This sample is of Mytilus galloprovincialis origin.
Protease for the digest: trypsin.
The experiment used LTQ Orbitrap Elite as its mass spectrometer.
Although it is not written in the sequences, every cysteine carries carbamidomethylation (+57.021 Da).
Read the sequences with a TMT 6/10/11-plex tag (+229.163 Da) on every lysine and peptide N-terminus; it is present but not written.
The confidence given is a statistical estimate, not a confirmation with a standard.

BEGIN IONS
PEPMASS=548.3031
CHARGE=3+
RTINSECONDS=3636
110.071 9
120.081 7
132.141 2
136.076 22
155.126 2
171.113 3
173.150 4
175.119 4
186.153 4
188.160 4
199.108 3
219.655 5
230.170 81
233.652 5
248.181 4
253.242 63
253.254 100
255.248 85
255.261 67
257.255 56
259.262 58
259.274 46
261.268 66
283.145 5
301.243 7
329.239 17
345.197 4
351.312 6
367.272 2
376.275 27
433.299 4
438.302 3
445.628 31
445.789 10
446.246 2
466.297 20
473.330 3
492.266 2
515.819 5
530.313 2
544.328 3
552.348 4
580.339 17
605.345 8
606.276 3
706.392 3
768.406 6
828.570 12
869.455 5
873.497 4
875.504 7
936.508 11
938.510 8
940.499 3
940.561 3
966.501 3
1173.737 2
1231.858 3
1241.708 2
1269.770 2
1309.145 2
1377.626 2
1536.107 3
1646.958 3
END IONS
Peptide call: VHNPPTYNDK, secure, 99%
Calculated mass: 1641.8881 Da; Share of listed intensity explained: 24%; Backbone bonds with an ion: 8 of 9; From protein: Kynurenine/alpha-aminoadipate aminotransferase, mitochondrial (MGAL_10B065152, A0A8B6CGY1); Position in protein: 94-103; Observed mass: 1641.887 Da; Residues the ladder does not order: N8-D9
Peak annotations:
110.071	imm H
136.076	imm Y
230.170	tag ion
233.652	b2++
301.243	a1+
329.239	b1+
376.275	y1+
438.302	a2+
466.297	b2+
552.348	a3+
580.339	b3+
605.345	y3+
768.406	y4+
869.455	y5+
966.501	y6+